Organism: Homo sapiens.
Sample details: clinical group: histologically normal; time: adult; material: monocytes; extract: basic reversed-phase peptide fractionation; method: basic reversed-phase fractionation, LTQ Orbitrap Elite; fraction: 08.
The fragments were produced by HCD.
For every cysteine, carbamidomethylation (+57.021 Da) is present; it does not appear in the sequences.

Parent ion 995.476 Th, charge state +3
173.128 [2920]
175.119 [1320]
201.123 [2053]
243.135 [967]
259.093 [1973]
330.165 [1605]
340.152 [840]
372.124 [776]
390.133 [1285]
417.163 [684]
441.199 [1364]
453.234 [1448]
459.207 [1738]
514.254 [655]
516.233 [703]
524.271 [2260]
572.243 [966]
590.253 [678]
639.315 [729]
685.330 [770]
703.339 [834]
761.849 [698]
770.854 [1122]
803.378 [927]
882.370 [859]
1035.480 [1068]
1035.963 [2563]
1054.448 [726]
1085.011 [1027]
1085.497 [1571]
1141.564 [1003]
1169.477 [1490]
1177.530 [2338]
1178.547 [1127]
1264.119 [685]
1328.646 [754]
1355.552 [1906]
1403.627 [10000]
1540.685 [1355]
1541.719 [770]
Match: SLEEMLLVTEDALHPEPYNPEEICR
Certainty: 99%
PTMs: only the fixed ones
Molecular formula: C129H202N32O45S2
From protein: N-acetylgalactosamine kinase (GALK2, Q01415)
Location: 278-302
Observed mass: 2983.406 Da
Explained peaks: {"y_1": 175.119, "y_6": 803.378, "y_9": 1177.530, "y_11": 1403.627, "y_12": 1540.685, "y_12++": 770.854, "y_17++": 1035.480, "y_18++": 1085.011, "y_19++": 1141.564, "b_2": 201.123, "b_3": 330.165, "b_4": 459.207, "b_5": 590.253, "b_6": 703.339, "y_12-H2O++": 761.849, "b_4-H2O": 441.199, "b_5-H2O": 572.243, "b_6-H2O": 685.330, "a_2": 173.128, "int LE": 243.135, "int EE": 259.093, "int EEM-H2O": 372.124, "int EEM": 390.133, "int TEDA": 417.163}